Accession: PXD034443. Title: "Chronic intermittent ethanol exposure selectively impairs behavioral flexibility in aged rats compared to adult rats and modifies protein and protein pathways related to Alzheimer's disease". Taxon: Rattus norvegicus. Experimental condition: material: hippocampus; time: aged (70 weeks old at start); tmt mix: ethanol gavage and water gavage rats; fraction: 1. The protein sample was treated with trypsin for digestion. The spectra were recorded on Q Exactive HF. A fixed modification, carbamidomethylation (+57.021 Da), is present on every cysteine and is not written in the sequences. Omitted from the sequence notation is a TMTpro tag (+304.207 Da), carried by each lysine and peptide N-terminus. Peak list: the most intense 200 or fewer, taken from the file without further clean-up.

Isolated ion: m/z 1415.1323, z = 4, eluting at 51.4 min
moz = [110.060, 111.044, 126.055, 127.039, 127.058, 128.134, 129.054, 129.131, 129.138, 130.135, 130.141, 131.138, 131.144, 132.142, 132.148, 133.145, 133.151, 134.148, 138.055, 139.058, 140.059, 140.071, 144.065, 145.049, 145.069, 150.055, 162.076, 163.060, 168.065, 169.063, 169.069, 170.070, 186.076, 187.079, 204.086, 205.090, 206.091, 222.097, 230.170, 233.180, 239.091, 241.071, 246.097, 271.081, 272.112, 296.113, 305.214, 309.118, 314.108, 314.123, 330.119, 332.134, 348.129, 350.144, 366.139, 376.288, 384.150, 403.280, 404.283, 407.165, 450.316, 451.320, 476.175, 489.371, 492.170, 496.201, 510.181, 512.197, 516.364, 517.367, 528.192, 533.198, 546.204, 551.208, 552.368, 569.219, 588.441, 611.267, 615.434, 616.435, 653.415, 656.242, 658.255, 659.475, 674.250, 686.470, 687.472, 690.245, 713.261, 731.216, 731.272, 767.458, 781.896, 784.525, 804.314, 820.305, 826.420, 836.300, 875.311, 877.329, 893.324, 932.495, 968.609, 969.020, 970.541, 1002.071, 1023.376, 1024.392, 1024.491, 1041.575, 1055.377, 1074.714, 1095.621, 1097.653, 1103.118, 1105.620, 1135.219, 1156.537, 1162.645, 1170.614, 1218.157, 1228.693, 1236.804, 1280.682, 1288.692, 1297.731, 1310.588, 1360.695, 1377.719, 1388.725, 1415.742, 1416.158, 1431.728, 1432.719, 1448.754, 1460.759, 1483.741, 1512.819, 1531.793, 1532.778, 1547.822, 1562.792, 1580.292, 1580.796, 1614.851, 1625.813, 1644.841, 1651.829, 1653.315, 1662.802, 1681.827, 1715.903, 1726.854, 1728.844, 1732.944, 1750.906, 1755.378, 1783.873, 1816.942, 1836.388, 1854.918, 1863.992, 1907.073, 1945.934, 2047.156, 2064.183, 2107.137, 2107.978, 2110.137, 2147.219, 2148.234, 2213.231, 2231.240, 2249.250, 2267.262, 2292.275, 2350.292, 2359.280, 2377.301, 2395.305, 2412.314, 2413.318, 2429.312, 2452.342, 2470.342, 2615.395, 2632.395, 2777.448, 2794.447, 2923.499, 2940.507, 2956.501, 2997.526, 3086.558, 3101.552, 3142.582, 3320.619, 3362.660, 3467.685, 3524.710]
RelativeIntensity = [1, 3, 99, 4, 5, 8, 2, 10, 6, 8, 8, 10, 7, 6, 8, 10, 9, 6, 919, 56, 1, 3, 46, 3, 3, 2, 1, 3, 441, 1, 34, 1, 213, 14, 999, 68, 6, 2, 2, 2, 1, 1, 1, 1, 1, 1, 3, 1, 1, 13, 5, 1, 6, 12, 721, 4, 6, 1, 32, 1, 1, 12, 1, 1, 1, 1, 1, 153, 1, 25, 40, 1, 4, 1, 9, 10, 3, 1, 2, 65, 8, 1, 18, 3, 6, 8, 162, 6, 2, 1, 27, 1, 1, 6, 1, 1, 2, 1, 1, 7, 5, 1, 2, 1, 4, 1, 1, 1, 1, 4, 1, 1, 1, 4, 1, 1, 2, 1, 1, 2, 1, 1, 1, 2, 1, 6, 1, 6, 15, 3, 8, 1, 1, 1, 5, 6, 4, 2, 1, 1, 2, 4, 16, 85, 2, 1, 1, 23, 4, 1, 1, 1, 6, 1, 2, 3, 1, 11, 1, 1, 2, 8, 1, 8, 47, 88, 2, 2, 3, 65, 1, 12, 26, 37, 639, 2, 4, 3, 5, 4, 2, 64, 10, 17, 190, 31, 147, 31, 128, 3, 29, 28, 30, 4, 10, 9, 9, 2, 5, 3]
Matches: {"VLVAPPSEEANTTK plus an N-glycan near 3592 Da; its composition is open, taking the precursor as the M+1 isotope peak": 0.90}
Precursor neutral mass: 5656.500 Da
Identified fragments: tag reporter (128.134), tag reporter (129.131), tag reporter (129.138), tag reporter (130.135), tag reporter (130.141), tag reporter (131.138), tag reporter (131.144), tag reporter (132.142), tag reporter (132.148), tag reporter (133.145), tag reporter (133.151), tag reporter (134.148), HexNAc fragment (138.055), HexNAc fragment isotope (139.058), HexNAc fragment (144.065), HexNAc fragment isotope (145.069), HexNAc-2H2O (168.065), HexNAc-2H2O isotope (169.069), HexNAc-2H2O 2nd isotope (170.070), HexNAc-H2O (186.076), HexNAc-H2O isotope (187.079), HexNAc (204.086), HexNAc isotope (205.090), HexNAc 2nd isotope (206.091), tag ion (305.214), HexHexNAc (366.139), b1 (404.283), y1 (451.320), HexHexNAcFuc (512.197), b2 (517.367), Hex2HexNAc (528.192), internal-PPSEEA (611.267), b3 (616.435), a4 (659.475), b4 (687.472), y10 (1377.719), Y0 (2064.183), Y1 (2267.262), Y1+Fuc (2413.318), Y2 (2470.342), Y3 (2632.395), Y4 (2794.447), Y5 (2956.501)